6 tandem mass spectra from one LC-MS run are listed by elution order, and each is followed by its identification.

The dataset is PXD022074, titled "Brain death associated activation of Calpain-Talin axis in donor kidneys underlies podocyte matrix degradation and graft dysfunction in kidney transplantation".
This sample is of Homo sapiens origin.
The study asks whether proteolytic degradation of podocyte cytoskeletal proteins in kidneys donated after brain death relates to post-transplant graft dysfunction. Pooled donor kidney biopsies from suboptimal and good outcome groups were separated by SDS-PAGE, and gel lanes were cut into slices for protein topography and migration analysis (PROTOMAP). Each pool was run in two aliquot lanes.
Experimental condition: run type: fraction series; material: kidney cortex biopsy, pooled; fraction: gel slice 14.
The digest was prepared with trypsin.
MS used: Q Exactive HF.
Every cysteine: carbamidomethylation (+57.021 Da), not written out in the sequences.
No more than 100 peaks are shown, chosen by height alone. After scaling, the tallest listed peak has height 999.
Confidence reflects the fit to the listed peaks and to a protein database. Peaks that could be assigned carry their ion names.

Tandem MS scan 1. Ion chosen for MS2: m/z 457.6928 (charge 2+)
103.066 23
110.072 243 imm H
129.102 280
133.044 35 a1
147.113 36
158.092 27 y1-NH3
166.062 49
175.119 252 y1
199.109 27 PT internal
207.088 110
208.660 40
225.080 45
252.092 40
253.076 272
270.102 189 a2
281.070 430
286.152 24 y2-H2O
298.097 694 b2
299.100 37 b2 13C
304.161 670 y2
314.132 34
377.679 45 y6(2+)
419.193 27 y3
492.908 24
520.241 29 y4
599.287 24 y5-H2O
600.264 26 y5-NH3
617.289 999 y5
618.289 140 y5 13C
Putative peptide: CHPTDER (prob. 0.99)
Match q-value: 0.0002 | Protein match: Kynureninase (KYNU, Q16719) | Position in protein: 22-28 | Measured neutral mass: 913.371 Da

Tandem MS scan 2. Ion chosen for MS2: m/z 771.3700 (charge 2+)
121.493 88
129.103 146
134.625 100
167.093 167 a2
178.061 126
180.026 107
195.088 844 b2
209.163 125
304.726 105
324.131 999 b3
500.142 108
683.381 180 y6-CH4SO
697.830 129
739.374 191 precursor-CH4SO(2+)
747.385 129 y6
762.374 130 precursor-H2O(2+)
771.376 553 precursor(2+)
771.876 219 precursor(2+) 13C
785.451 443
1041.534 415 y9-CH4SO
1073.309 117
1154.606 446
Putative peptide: GHEITEQPM(ox)KAER (prob. 0.90)
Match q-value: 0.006 | Protein match: Arylsulfatase F (ARSF, P54793) | Position in protein: 250-262 | Measured neutral mass: 1540.725 Da

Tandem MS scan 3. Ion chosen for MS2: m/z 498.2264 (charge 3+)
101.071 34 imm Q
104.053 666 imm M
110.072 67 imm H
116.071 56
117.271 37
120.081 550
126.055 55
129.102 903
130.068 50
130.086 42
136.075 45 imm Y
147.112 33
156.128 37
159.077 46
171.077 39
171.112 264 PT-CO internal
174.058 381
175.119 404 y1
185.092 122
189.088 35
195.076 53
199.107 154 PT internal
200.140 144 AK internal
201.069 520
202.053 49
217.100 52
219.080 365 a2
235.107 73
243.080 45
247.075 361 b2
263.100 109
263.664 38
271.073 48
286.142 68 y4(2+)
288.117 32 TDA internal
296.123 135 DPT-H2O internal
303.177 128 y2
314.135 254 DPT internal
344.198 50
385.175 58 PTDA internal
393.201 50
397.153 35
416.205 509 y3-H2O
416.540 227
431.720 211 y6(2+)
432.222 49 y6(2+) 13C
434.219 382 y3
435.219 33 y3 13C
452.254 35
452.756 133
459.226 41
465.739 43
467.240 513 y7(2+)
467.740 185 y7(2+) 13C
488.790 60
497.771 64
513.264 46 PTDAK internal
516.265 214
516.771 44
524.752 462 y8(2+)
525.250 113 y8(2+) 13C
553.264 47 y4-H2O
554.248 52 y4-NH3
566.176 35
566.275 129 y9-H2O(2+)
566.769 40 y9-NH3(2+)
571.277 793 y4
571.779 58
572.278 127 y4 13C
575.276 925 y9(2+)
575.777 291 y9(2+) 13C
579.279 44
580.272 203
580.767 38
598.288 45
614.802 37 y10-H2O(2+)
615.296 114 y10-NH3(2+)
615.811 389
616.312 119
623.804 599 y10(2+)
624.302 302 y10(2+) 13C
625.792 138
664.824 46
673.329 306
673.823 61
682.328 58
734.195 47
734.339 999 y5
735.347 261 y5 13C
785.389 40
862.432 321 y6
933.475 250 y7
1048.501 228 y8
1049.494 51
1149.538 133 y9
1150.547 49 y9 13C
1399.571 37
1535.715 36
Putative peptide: MDPTDAKYHMQR (prob. 0.99)
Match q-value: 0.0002 | Protein match: Hsp90 co-chaperone Cdc37 (CDC37, Q16543) | Position in protein: 324-335 | Measured neutral mass: 1491.657 Da

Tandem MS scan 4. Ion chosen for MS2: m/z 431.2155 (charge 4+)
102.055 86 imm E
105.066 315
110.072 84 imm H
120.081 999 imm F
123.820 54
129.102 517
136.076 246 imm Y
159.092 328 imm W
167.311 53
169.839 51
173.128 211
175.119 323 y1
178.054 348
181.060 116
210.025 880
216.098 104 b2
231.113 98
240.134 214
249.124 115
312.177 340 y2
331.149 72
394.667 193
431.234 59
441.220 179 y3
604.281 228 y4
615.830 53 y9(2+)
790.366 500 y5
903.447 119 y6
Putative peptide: SQFEAQKIWYEHR (prob. 0.99)
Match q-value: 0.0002 | Protein match: Isocitrate dehydrogenase [NADP] cytoplasmic (IDH1, O75874) | Position in protein: 237-249 | Measured neutral mass: 1720.833 Da

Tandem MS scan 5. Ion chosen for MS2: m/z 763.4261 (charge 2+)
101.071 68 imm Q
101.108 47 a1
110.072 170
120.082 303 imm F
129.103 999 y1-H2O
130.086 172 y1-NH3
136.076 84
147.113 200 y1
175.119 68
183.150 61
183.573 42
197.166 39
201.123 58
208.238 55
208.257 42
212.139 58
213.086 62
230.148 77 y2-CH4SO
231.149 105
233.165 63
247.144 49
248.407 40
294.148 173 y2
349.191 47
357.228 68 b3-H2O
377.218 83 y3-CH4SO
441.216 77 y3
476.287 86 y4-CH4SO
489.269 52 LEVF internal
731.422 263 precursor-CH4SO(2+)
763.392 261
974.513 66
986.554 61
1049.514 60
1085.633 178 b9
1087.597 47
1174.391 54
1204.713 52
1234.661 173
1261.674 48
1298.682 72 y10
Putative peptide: KVFLQQLEVFM(ox)K (prob. 0.90)
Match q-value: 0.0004 | Protein match: Betaine--homocysteine S-methyltransferase 1 (BHMT, Q93088) | Position in protein: 139-150 | Measured neutral mass: 1524.838 Da

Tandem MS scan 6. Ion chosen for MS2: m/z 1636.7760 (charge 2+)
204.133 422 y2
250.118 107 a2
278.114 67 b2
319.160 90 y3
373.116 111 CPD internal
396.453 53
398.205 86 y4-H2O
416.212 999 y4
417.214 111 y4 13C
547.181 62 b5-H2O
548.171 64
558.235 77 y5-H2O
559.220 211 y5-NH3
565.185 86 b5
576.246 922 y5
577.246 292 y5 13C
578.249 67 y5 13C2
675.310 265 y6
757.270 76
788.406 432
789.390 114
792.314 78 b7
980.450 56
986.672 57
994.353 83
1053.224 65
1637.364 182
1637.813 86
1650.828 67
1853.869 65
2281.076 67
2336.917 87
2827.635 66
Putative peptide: NYDGDVQSDILAQGFGSLGLM(ox)TSVLVCPDGK (prob. 0.90)
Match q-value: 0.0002 | Protein match: Isocitrate dehydrogenase [NADP], mitochondrial (IDH2, P48735) | Position in protein: 310-340 | Measured neutral mass: 3271.537 Da